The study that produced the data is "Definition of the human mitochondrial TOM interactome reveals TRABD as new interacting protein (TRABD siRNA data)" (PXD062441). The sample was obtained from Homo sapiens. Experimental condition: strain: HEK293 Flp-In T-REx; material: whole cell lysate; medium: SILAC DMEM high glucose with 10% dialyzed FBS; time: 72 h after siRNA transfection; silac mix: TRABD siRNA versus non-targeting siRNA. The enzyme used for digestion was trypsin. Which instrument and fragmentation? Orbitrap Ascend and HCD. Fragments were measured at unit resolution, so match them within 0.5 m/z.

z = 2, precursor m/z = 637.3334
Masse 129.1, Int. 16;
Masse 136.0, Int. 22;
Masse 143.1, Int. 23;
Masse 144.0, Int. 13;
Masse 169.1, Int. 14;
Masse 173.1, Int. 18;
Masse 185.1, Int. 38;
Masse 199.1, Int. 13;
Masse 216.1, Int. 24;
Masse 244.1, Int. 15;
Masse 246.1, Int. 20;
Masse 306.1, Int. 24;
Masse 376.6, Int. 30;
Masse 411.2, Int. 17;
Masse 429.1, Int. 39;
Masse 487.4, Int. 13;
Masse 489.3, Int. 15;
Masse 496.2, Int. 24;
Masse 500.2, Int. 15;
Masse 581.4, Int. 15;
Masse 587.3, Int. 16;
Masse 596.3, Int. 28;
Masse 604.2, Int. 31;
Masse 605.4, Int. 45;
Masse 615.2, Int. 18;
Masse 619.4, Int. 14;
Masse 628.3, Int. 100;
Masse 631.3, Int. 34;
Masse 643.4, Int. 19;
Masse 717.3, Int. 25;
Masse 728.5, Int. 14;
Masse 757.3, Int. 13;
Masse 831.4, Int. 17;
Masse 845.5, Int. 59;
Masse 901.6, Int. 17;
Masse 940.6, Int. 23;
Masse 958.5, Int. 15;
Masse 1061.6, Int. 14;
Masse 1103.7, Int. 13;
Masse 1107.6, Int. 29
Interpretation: R[Label:13C(6)15N(4)]FDAMPFTLR[Label:13C(6)15N(4)]
Confidence: 99%
Chemical formula: C45[13C]12H88N8[15N]8O14S; Theoretical neutral mass: 1272.6552 Da; Error: -2.3 ppm; Explained intensity: 40%; Backbone bonds with an ion: 6 of 9; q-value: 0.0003; Protein: Proliferation-associated protein 2G4 (PA2G4, Q9UQ80); Residues whose order the peaks leave open: F2-D3, F7-L9
Matched peaks: 185.1 -> y1 | 411.2 -> b3-H2O | 429.1 -> b3 | 500.2 -> b4 | 628.3 -> precursor-H2O(2+) | 631.3 -> b5 | 643.4 -> y5 | 728.5 -> b6 | 845.5 -> y7 | 958.5 -> b8-H2O | 1107.6 -> y9